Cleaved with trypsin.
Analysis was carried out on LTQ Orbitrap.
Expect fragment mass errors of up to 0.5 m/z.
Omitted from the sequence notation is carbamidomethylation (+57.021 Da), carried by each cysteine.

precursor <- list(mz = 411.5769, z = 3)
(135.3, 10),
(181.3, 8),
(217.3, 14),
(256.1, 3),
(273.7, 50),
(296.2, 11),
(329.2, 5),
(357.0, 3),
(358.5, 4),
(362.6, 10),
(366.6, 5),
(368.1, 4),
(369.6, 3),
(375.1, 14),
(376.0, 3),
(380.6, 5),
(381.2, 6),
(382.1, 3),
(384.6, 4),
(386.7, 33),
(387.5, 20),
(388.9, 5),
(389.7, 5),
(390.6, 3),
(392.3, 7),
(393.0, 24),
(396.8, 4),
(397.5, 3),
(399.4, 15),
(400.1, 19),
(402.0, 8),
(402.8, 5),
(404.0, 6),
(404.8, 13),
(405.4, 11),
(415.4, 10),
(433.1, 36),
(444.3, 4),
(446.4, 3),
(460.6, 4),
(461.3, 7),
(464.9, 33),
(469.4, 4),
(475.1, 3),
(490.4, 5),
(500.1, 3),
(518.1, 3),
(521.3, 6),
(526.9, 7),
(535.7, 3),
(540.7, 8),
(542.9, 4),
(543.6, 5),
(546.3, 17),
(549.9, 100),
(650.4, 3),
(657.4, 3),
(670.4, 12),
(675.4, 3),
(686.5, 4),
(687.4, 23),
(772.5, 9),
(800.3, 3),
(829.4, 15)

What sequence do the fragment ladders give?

The precursor m/z of 411.5769 at charge 3+ translates to a neutral mass of 1231.709 Da.

y fragments, read from the C-terminus, starting with one water and one proton (19.018):
y? 181.3: +162.3 = residues not identified by this step
y? 296.2: +114.9 = D
y? 433.1: +136.9 = H
y? 546.3: +113.2 = L/I
y? 675.4: +129.1 = E
y? 772.5: +97.1 = P
y? 829.4: +56.9 = G
The whole peptide (MH+) lies 403.3 above the last y ion, matching residues not identified by this step

b series (read from the N-terminus; start 1.007, a proton):
b? 461.3: +460.3 = residues not identified by this step
b? 687.4: +226.1 = a gap that may be E + P, or L/I + L/I (this step gives no order)

These singly charged ions give only part of the sequence: [403.3]GPELHD[162.3]. Leu and Ile weigh the same, so both are written L.

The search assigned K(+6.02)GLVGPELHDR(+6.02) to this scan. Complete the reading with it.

403.3 Da is K(+6.02)GLV, whose residues add up to 403.289.
162.3 Da is R(+6.02), whose residues add up to 162.121.
Calculated mass 1231.708 Da; observed 1231.709 Da.

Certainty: 99%
Fragment ions: 181.3 y1 | 217.3 y3++ | 273.7 y4++ | 296.2 y2 | 386.7 y6++ | 415.4 y7++ | 433.1 y3 | 461.3 b5 | 464.9 y8++ | 469.4 b9++ | 521.3 y9++ | 526.9 b10++ | 546.3 y4 | 549.9 y10++ | 675.4 y5 | 687.4 b7 | 772.5 y6 | 829.4 y7